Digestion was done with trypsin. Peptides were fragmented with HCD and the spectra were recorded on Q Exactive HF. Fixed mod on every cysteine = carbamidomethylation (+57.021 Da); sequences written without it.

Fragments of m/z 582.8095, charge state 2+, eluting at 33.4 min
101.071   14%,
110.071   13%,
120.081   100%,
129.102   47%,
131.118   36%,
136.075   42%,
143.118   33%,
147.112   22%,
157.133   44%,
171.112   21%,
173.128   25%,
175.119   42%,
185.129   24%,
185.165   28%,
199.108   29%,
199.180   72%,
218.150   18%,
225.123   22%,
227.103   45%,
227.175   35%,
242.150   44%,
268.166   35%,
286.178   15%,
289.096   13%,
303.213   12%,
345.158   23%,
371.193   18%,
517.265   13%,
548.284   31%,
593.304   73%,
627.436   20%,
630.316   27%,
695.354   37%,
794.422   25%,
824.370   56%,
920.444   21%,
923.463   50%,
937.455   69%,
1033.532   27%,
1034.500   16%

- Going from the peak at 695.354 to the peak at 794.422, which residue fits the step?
  With a residue mass of 99.068, valine (V) matches the gap of 99.068.

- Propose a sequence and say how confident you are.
  1. LQEVFGCAIK	99%

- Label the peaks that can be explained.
  147.112	y1
548.284	y5
695.354	y6
794.422	y7
923.463	y8
242.150	b2
371.193	b3
129.102	y1-H2O
1034.500	y9-NH3
517.265	y9-H2O++
225.123	b2-NH3
289.096	int GCA
345.158	int CAI
101.071	immonium Q
120.081	immonium F